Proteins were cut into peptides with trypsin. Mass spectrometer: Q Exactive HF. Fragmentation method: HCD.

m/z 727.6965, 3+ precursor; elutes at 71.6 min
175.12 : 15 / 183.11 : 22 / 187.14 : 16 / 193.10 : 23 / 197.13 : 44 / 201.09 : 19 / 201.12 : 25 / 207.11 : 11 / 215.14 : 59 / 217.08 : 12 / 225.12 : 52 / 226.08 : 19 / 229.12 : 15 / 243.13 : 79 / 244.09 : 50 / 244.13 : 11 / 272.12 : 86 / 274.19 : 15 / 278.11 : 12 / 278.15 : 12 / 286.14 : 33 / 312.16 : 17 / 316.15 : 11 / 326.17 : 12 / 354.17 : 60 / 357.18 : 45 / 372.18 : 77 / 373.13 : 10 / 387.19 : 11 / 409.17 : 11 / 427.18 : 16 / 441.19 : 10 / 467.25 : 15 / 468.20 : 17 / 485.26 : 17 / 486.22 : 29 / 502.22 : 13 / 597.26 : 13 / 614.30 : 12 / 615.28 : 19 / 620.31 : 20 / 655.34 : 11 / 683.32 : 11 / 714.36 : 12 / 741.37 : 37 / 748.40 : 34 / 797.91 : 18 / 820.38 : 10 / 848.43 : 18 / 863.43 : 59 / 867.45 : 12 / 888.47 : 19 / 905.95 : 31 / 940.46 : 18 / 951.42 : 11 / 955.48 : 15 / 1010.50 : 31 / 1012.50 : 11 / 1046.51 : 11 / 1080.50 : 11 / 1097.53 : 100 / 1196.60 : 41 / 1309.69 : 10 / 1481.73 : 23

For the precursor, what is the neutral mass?
2180.068 Da, from (m/z − 1.00728) × 3.

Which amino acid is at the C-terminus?
Lysine (K).

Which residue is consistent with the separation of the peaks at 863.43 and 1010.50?
Gap of 147.07 observed, consistent with residue mass 147.07 for phenylalanine (F).

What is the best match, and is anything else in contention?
{"AAEVDTLGDLVSFN[Deamidated]KNDLMK": "confident"}

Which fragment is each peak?
1097.53: y9; 272.12: b3; 863.43: y7; 1196.60: y10; 741.37: y13^2; 748.40: y6; 286.14: int. LGD; 905.95: y16^2; 1010.50: y8; 486.22: b5; 1481.73: y13; 620.31: y5; 797.91: y14^2; 848.43: y15^2; 468.20: b5-18; 955.48: y17^2; 244.13: a3; 316.15: int. VDT; 655.34: y11^2; 1046.51: y19-18^2; 1080.50: y9-17; 1309.69: y11

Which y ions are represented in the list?
y5, y6, y7, y8, y9, y10, y11, y13, y14, y15, y16 and y17.

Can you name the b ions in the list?
b3 and b5.

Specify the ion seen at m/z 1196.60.
m/z 1196.60 = y10; the last 10 residues (VSFNKNDLMK), charge 1+.

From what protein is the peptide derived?
DNA-directed RNA polymerase subunit alpha (rpoA, A0A1H4NC79, Maribacter dokdonensis), residues 276 to 295 (not unique: other genes encoding it, 1).